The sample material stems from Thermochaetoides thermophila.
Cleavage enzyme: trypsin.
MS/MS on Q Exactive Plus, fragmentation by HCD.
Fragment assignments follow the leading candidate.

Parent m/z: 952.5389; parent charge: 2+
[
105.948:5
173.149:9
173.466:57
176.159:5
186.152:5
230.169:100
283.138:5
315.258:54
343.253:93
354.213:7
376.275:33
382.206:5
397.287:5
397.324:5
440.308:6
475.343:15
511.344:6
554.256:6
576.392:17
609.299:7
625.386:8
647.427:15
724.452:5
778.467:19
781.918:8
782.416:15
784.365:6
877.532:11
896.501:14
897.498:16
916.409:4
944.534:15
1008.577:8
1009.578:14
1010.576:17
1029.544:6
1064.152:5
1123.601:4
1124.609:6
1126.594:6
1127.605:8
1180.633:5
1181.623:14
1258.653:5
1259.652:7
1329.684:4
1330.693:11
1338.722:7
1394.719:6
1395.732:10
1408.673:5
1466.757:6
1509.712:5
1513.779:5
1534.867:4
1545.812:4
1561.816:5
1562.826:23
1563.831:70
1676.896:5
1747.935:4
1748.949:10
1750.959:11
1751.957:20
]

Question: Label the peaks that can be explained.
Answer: 376.28 y1, 475.34 y2, 576.39 y3, 647.43 y4, 778.47 y5, 877.53 y6, 1008.58 y7, 1123.60 y8, 1180.63 y9, 1561.82 y14, 343.25 b1, 440.31 b2, 511.34 b3, 625.39 b5, 724.45 b6, 896.50 b8, 315.26 a1, 283.14 PAGG internal, 382.21 PAGGV internal, 230.17 whole tag, 1124.61 y8 13C

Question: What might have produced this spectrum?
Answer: [TMT6plex]-LPAGGVGDMVMATVK[TMT6plex] (prob. 0.99)

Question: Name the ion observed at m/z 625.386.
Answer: m/z 625.386, ion b5, the first 5 residues (LPAGG), charge 1+.